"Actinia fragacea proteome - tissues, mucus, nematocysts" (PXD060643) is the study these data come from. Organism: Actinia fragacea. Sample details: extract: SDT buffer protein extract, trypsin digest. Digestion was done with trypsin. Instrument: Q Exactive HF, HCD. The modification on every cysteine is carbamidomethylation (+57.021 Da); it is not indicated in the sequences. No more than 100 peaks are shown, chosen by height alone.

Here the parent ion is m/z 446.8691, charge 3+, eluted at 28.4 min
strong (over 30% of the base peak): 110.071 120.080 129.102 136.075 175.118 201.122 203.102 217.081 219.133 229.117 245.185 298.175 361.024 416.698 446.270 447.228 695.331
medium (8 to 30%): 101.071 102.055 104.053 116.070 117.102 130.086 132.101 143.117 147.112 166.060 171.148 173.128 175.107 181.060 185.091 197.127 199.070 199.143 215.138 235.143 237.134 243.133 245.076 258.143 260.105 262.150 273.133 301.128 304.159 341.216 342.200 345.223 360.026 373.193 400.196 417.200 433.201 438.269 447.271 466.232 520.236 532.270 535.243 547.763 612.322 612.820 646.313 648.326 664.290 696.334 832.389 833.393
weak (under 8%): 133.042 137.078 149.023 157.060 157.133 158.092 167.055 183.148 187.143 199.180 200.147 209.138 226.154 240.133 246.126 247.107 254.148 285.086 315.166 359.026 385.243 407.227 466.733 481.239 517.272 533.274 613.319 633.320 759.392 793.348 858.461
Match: DEYVHYVEER - confident, 99%
Elemental formula: C59H83N15O21; Calculated monoisotopic mass: 1337.5888 Da; Precursor error: -2.5 ppm; Bond coverage: 8 of 9; From protein: Pyruvate kinase (LOC116300021, A0A6P8I9C5); Location: 8-17; Measured neutral mass: 1337.585 Da; Residues whose order the peaks leave open: D1-E2
Annotation: [(102.06, "E immonium"), (110.07, "H immonium"), (136.08, "Y immonium"), (137.08, "Y immonium M+1"), (158.09, "y1-NH3"), (175.12, "y1"), (217.08, "a2"), (245.08, "b2"), (304.16, "y2"), (400.20, "int(YVH)"), (416.70, "y6²⁺"), (417.20, "y6²⁺ M+1"), (433.20, "y3"), (466.23, "y7²⁺"), (466.73, "y7²⁺ M+1"), (532.27, "y4"), (533.27, "y4 M+1"), (547.76, "y8²⁺"), (695.33, "y5"), (696.33, "y5 M+1"), (832.39, "y6"), (833.39, "y6 M+1")]